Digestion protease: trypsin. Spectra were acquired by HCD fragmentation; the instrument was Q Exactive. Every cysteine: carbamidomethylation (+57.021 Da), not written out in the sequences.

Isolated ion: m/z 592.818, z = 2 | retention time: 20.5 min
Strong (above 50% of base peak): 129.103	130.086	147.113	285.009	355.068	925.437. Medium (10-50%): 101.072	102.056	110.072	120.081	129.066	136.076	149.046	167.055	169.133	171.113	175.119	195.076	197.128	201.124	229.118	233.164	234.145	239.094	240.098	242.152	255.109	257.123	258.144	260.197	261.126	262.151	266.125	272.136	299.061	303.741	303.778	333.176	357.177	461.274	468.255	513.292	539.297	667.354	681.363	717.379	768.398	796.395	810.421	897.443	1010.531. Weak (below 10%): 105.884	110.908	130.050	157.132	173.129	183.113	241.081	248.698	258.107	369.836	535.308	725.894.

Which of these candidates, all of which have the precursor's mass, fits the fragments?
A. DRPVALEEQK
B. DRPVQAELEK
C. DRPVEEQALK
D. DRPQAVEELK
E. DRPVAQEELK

Chosen: E (DRPVAQEELK). The counts of b and y ions that match are 6 for A, 7 for B, 7 for C, 7 for D and 10 for E.

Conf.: almost certain
Identified fragments: {"Q immonium": 101.072, "E immonium": 102.056, "y1-H2O": 129.103, "y1-NH3": 130.086, "y1": 147.113, "b2-NH3": 255.109, "y2": 260.197, "b2": 272.136, "b4": 468.255, "y9²⁺": 535.308, "b5": 539.297, "b6": 667.354, "y6": 717.379, "a7": 768.398, "b7": 796.395, "a8": 897.443, "b8": 925.437}